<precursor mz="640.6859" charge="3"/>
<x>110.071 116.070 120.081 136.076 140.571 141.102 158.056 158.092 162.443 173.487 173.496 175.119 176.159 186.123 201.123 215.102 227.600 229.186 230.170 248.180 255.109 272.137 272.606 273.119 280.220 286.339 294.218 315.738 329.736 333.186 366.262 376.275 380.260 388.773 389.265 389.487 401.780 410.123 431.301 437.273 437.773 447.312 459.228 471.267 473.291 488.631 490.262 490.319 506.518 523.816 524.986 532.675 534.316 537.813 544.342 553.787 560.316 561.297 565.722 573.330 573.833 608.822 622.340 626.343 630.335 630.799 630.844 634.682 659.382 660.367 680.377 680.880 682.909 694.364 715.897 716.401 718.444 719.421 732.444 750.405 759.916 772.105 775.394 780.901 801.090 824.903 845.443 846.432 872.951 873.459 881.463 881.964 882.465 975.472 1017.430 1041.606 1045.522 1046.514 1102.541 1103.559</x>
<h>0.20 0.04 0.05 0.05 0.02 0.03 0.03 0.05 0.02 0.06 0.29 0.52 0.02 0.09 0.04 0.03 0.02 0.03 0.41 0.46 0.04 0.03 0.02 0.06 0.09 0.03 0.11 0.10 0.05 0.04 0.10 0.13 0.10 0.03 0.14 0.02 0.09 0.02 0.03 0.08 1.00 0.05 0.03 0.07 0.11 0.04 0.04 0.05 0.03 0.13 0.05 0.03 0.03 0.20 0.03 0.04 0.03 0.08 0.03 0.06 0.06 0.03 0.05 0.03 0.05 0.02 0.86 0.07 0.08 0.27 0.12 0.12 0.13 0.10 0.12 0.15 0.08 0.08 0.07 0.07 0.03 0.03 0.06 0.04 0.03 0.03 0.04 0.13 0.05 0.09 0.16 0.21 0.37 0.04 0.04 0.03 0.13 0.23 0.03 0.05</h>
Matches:
1. [TMT6plex]-K[TMT6plex]ATDAEADVASLN[Deamidated]R (prob. 99%)
Modifications: a TMT 6/10/11-plex tag on the N-terminus, a TMT 6/10/11-plex tag on K1 and deamidation on N13
Monoisotopic mass: 1919.0366 Da
Bonds covered: 11 of 13
Precursor neutral mass: 1919.036 Da
Fragment matches: 437.77 = b4²⁺, 630.84 = b8²⁺, 175.12 = y1, 230.17 = cleaved tag, 660.37 = y6, 1046.51 = y10, 537.81 = b6²⁺, 716.40 = b10²⁺ 13C, 846.43 = y8, 680.88 = b9²⁺ 13C, 680.38 = b9²⁺, 715.90 = b10²⁺, 294.22 = b1²⁺, 473.29 = b5²⁺, 380.26 = b3²⁺, 561.30 = y5, 750.41 = b11-H2O²⁺, 634.68 = prec-H2O³⁺, 573.83 = b7²⁺ 13C, 775.39 = y7, 273.12 = y2-NH3, 573.33 = b7²⁺, 329.74 = b2²⁺, 158.09 = y1-NH3, 490.26 = y4, 975.47 = y9, 201.12 = SL internal, 272.14 = y2-H2O, 215.10 = DV internal

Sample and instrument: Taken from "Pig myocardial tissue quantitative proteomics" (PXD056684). Species: Sus scrofa domesticus. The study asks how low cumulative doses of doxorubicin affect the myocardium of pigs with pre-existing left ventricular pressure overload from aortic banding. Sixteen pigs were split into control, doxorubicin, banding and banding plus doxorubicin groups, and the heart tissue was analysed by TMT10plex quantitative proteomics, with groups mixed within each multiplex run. The protease used was trypsin. For these measurements the instrument was Orbitrap Fusion and fragmentation was done by HCD.